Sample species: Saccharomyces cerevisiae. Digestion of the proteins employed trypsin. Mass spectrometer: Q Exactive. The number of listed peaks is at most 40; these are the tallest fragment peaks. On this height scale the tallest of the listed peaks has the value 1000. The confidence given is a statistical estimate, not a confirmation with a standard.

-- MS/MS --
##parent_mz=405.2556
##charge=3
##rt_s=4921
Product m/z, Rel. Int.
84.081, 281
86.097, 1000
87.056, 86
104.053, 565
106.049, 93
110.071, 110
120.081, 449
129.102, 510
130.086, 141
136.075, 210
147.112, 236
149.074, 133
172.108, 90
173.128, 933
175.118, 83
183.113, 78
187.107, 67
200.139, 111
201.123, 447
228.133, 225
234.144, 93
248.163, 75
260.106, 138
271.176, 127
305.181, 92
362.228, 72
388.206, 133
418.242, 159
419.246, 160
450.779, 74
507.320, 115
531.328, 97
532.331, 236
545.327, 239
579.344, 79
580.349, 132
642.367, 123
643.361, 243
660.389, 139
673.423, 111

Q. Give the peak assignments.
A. {"84.081": "K-NH3 immonium", "86.097": "L/I immonium", "87.056": "N immonium", "129.102": "y1-H2O", "130.086": "y1-NH3", "147.112": "y1", "173.128": "a2", "183.113": "b2-H2O", "200.139": "int(LN-CO)", "201.123": "b2", "228.133": "int(LN)", "248.163": "y2", "450.779": "y8^2+", "507.320": "y9^2+", "545.327": "y5", "673.423": "y6"}

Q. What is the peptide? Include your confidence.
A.
* SILNIKPTVTK (0.99)

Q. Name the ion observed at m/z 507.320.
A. m/z 507.320 is labelled y9^2+, which refers to the last 9 residues (LNIKPTVTK), charge 2+.

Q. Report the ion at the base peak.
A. m/z 86.097 represents L/I immonium, namely the immonium ion of leucine or isoleucine.